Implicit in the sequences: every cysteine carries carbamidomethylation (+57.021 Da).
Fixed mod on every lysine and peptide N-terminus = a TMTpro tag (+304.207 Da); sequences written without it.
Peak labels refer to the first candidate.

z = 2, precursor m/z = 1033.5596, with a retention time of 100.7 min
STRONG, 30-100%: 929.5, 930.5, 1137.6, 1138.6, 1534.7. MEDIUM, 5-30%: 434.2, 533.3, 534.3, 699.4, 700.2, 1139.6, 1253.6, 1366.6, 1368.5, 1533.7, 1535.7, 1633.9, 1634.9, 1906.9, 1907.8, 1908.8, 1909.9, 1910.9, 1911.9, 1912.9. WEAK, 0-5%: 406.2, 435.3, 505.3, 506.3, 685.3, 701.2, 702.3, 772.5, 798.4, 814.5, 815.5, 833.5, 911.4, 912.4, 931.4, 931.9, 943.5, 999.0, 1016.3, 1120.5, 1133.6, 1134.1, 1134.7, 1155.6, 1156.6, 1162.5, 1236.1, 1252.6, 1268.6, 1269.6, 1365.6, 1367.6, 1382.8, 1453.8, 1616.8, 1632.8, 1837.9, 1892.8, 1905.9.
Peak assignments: 406.2 a1 | 434.2 b1 | 435.3 b1 isotope | 505.3 a2 | 533.3 b2 | 534.3 b2 isotope | 685.3 y5 | 798.4 y6 | 814.5 b5 | 815.5 b5 isotope | 912.4 b6-NH3 | 929.5 b6 | 1137.6 y9 | 1138.6 b8-NH3 | 1139.6 b8-NH3 isotope | 1155.6 b8 | 1252.6 y10 | 1268.6 b9 | 1365.6 y11 | 1533.7 y13 | 1632.8 y14
Matches:
- EVPALDPELIAYFER (almost certain, 99%)
Mods: only the fixed ones
Elemental formula: C90[13C]7H149N19[15N]2O28
Precursor mass error: -0.5 ppm
Matched intensity: 53%
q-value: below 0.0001
Order not shown by the fragments: P3-A4, P7-E8, A11-R15

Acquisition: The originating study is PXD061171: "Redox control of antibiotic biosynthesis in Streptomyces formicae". Sample organism: Streptomyces formicae. Recorded for this sample: material: whole-cell biomass; medium: SFM agar; time: 5 days growth. Protein cleavage by trypsin. Instrument: Orbitrap Eclipse (fragmentation by CID). Fragment tolerance: 0.5 m/z.